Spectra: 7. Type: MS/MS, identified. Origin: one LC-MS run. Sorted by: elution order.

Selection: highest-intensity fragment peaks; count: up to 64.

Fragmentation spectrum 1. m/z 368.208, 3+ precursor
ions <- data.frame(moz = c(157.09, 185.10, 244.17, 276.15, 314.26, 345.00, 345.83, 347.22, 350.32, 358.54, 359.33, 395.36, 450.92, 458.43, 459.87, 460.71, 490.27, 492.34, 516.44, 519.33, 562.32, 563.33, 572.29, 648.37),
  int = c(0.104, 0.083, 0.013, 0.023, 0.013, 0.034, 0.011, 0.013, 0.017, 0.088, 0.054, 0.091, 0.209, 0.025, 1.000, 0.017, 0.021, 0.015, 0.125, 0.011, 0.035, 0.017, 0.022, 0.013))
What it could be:
#1 ALEANKEISK, probability 99%
Annotation:
| m/z | ion |
|---|---|
| 395.36 | y7^2 |
| 459.87 | y8^2 +E |
| 516.44 | y9^2 +L |
| 185.10 | b2 +AL |
| 458.43 | y4-H2O |
| 450.92 | y8-H2O^2 |
| 157.09 | a2 |

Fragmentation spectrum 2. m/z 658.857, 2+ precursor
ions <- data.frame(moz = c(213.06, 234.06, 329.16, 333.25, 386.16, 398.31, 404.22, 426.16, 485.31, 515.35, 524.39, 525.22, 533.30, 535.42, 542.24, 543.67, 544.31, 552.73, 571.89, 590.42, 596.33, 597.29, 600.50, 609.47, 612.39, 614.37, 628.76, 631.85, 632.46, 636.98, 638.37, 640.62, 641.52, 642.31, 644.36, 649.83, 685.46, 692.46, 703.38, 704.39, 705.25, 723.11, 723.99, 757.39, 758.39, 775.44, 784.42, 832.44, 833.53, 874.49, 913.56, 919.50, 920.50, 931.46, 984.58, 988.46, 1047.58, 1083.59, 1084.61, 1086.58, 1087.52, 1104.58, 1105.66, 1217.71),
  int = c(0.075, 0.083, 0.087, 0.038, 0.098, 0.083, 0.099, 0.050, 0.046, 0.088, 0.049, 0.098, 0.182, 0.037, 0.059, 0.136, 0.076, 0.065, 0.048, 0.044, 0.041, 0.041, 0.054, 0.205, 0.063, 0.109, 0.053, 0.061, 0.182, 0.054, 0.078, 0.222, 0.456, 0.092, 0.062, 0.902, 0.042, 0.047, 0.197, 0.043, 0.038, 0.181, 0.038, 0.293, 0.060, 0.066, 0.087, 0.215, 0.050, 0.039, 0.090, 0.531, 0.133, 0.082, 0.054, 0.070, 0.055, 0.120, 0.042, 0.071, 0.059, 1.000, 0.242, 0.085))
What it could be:
#1 VIGQSEAVEAVSK, probability 99%
Annotation:
| m/z | ion |
|---|---|
| 234.06 | y2 +SK |
| 333.25 | y3 +V |
| 404.22 | y4 +A |
| 533.30 | y5 +E |
| 632.46 | y6 +V |
| 703.38 | y7 +A |
| 832.44 | y8 +E |
| 919.50 | y9 +S |
| 1047.58 | y10 +Q |
| 524.39 | y10^2 |
| 1104.58 | y11 +G |
| 552.73 | y11^2 |
| 1217.71 | y12 +I |
| 609.47 | y12^2 |
| 213.06 | b2 +VI |
| 398.31 | b4 +GQ |
| 485.31 | b5 +S |
| 614.37 | b6 +E |
| 784.42 | b8 +AV |
| 913.56 | b9 +E |
| 984.58 | b10 +A |
| 1083.59 | b11 +V |
| 1086.58 | y11-H2O |
| 596.33 | b6-H2O |
| 597.29 | b6-NH3 |
| 515.35 | y5-H2O or y10-H2O^2 |
| 649.83 | parent-H2O^2 |
| 704.39 | y7+i |
| 833.53 | y8+i |
| 920.50 | y9+i |
| 1084.61 | b11+i |
| 1105.66 | y11+i |

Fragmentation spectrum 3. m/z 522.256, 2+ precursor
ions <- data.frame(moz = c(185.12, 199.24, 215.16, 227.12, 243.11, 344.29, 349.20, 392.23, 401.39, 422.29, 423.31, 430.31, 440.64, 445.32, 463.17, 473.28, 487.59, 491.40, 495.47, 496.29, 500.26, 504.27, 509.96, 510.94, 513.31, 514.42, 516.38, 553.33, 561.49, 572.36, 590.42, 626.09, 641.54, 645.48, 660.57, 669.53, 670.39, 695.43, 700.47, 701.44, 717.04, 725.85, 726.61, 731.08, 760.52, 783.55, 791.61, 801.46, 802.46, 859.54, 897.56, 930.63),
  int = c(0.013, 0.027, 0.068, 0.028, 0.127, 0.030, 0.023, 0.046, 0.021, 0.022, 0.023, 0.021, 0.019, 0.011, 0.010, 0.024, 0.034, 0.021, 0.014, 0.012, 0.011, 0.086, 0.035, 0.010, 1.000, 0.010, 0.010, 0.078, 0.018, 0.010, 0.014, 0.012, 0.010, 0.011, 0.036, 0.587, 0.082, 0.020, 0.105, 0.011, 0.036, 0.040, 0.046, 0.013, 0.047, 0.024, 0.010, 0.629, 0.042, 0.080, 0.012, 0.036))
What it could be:
#1 LETFGFSDK, probability 99%
Annotation:
| m/z | ion |
|---|---|
| 349.20 | y3 +SDK |
| 553.33 | y5 +GF |
| 700.47 | y6 +F |
| 801.46 | y7 +T |
| 401.39 | y7^2 |
| 930.63 | y8 +E |
| 243.11 | b2 +LE |
| 344.29 | b3 +T |
| 491.40 | b4 +F |
| 695.43 | b6 +GF |
| 783.55 | y7-H2O |
| 473.28 | b4-H2O |
| 215.16 | a2 |
| 513.31 | parent-H2O^2 |
| 701.44 | y6+i |
| 802.46 | y7+i |

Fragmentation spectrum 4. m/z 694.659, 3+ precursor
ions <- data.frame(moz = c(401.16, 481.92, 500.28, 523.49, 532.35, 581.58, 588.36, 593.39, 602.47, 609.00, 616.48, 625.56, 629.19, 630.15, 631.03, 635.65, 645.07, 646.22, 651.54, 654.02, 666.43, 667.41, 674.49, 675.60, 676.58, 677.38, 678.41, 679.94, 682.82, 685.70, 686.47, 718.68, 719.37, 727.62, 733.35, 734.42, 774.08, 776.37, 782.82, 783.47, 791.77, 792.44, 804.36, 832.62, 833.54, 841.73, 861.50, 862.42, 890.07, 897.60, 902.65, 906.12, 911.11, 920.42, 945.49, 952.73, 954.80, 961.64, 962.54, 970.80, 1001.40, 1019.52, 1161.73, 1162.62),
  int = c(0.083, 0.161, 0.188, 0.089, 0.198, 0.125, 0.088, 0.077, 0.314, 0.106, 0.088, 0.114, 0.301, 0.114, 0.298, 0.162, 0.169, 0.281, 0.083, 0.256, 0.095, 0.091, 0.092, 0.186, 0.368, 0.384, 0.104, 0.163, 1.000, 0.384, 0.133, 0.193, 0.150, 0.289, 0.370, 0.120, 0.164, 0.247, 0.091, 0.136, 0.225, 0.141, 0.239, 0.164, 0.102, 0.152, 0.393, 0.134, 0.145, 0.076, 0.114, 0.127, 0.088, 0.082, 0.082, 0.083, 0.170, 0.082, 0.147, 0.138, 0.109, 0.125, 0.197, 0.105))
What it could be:
#1 AAEEVEFGSVTTGASNDIER, probability 99%
Annotation:
| m/z | ion |
|---|---|
| 646.22 | y5 |
| 733.35 | y6 +S |
| 804.36 | y7 +A |
| 861.50 | y8 +G |
| 962.54 | y9 +T |
| 625.56 | y12^2 +SVT |
| 654.02 | y13^2 +G |
| 727.62 | y14^2 +F |
| 841.73 | y16^2 +VE |
| 906.12 | y17^2 +E |
| 970.80 | y18^2 +E |
| 401.16 | b4 |
| 500.28 | b5 +V |
| 629.19 | b6 +E |
| 776.37 | b7 +F |
| 920.42 | b9 +GS |
| 1019.52 | b10 +V |
| 675.60 | b14^2 |
| 890.07 | b18^2 |
| 602.47 | b12-H2O^2 |
| 532.35 | y4 or y10^2 |
| 945.49 | y9-NH3 or b19-H2O^2 |
| 630.15 | b6+i |
| 734.42 | y6+i |
| 862.42 | y8+i |

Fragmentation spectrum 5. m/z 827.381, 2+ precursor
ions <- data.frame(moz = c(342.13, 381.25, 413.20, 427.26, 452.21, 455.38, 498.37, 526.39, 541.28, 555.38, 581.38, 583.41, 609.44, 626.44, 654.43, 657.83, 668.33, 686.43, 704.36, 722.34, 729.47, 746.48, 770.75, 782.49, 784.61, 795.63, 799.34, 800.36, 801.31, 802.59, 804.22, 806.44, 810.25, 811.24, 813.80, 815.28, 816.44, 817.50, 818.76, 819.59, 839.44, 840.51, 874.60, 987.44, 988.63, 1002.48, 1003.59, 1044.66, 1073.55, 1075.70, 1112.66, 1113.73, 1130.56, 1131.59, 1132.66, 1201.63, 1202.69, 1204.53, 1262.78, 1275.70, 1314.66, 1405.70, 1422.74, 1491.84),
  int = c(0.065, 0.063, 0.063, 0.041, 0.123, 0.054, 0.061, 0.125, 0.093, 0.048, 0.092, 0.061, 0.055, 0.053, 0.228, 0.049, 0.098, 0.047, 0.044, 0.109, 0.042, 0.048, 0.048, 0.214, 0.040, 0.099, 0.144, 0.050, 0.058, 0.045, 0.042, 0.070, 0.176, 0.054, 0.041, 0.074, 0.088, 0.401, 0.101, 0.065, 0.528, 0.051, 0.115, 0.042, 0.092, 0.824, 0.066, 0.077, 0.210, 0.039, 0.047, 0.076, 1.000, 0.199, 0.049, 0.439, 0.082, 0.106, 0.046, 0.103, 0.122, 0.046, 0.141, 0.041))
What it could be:
#1 YSAAMSGGLSYNYAAK, probability 85%
Annotation:
| m/z | ion |
|---|---|
| 452.21 | y4 |
| 729.47 | y6 +YN |
| 816.44 | y7 +S |
| 1130.56 | y11 |
| 668.33 | b7 |
| 799.34 | y7-NH3 |
| 1112.66 | y11-H2O |
| 1314.66 | y13-H2O |
| 583.41 | a6 |
| 800.36 | y7-NH3+i |
| 1131.59 | y11+i |

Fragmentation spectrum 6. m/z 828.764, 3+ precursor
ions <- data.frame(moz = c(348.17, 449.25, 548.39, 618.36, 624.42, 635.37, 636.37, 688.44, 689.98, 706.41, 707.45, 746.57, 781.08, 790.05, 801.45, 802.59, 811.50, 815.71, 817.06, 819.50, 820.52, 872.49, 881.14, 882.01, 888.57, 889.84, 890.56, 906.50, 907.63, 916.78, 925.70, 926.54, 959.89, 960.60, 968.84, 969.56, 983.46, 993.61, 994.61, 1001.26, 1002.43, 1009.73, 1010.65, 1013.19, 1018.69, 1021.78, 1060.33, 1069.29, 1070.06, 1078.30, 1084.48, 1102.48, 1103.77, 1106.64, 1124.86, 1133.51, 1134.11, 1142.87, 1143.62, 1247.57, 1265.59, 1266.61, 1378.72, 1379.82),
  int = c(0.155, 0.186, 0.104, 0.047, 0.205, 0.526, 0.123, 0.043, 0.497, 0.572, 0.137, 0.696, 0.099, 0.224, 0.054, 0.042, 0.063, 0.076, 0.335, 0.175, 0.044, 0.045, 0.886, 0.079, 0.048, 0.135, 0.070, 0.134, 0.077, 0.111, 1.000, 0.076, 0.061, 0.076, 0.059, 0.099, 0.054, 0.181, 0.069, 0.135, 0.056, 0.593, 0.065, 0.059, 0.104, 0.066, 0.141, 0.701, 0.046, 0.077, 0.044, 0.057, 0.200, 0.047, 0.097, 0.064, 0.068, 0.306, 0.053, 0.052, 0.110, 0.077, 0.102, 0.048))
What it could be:
#1 TVELDQDSITYLLSSLASVTSNK, probability 99%
Annotation:
| m/z | ion |
|---|---|
| 348.17 | y3 +SNK |
| 449.25 | y4 +T |
| 548.39 | y5 +V |
| 635.37 | y6 +S |
| 706.41 | y7 +A |
| 819.50 | y8 +L |
| 906.50 | y9 +S |
| 993.61 | y10 +S |
| 1106.64 | y11 +L |
| 1021.78 | y19^2 |
| 1078.30 | y20^2 +L |
| 1142.87 | y21^2 +E |
| 1102.48 | b10 |
| 1265.59 | b11 +Y |
| 1378.72 | b12 +L |
| 689.98 | b12^2 |
| 746.57 | b13^2 +L |
| 889.84 | b16^2 +SSL |
| 925.70 | b17^2 +A |
| 1018.69 | b19^2 +SV |
| 1069.29 | b20^2 +T |
| 618.36 | y6-NH3 |
| 688.44 | y7-H2O |
| 983.46 | b9-H2O |
| 1084.48 | b10-H2O |
| 1247.57 | b11-H2O |
| 624.42 | b11-H2O^2 |
| 781.08 | b14-H2O^2 |
| 881.14 | b16-H2O^2 |
| 916.78 | b17-H2O^2 |
| 1009.73 | b19-H2O^2 |
| 1060.33 | b20-H2O^2 |
| 1103.77 | b21-H2O^2 |
| 790.05 | b14^2 or y15-H2O^2 |
| 636.37 | y6+i |
| 707.45 | y7+i |
| 820.52 | y8+i |
| 907.63 | y9+i |
| 994.61 | y10+i |
| 1266.61 | b11+i |
| 1379.82 | b12+i |

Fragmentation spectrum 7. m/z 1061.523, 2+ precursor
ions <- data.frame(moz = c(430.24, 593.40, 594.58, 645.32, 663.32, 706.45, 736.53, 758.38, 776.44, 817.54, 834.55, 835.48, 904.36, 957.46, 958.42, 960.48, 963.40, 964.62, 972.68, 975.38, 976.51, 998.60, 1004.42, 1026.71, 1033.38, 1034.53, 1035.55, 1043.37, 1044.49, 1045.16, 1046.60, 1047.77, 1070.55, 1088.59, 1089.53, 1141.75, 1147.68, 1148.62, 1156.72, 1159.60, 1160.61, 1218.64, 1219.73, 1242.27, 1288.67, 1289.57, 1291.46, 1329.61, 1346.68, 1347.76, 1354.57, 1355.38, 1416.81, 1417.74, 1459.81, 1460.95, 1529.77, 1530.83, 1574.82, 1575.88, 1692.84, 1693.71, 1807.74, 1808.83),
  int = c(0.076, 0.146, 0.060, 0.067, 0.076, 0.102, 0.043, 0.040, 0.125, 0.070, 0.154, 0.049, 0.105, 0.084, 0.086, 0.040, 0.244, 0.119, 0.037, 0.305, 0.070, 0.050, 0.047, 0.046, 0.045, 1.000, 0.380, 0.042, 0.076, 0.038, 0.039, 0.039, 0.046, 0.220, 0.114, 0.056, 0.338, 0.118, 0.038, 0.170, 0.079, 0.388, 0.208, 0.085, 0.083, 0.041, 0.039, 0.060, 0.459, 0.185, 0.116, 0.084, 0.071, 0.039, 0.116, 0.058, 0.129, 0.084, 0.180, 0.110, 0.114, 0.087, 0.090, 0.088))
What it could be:
#1 DLDGFDIQAIAEQIYDPAK, probability 99%
Annotation:
| m/z | ion |
|---|---|
| 430.24 | y4 |
| 593.40 | y5 +Y |
| 706.45 | y6 +I |
| 834.55 | y7 +Q |
| 963.40 | y8 +E |
| 1034.53 | y9 +A |
| 1147.68 | y10 +I |
| 1218.64 | y11 +A |
| 1346.68 | y12 +Q |
| 1459.81 | y13 +I |
| 1574.82 | y14 +D |
| 663.32 | b6 |
| 776.44 | b7 +I |
| 904.36 | b8 +Q |
| 975.38 | b9 +A |
| 1088.59 | b10 +I |
| 1159.60 | b11 +A |
| 1288.67 | b12 +E |
| 1416.81 | b13 +Q |
| 1529.77 | b14 +I |
| 1692.84 | b15 +Y |
| 1807.74 | b16 +D |
| 817.54 | y7-NH3 |
| 1329.61 | y12-NH3 |
| 645.32 | b6-H2O |
| 758.38 | b7-H2O |
| 957.46 | b9-H2O |
| 958.42 | b9-NH3 |
| 1070.55 | b10-H2O |
| 594.58 | y5+i |
| 835.48 | y7+i |
| 976.51 | b9+i |
| 1035.55 | y9+i |
| 1089.53 | b10+i |
| 1148.62 | y10+i |
| 1160.61 | b11+i |
| 1219.73 | y11+i |
| 1289.57 | b12+i |
| 1347.76 | y12+i |
| 1417.74 | b13+i |
| 1460.95 | y13+i |
| 1530.83 | b14+i |
| 1575.88 | y14+i |
| 1693.71 | b15+i |
| 1808.83 | b16+i |

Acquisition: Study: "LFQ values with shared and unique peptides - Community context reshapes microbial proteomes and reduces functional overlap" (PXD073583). Recorded for this sample: medium: YCFA medium. For digestion, trypsin was used. Fragmentation type: CID. Expect fragment mass errors of up to 0.5 m/z.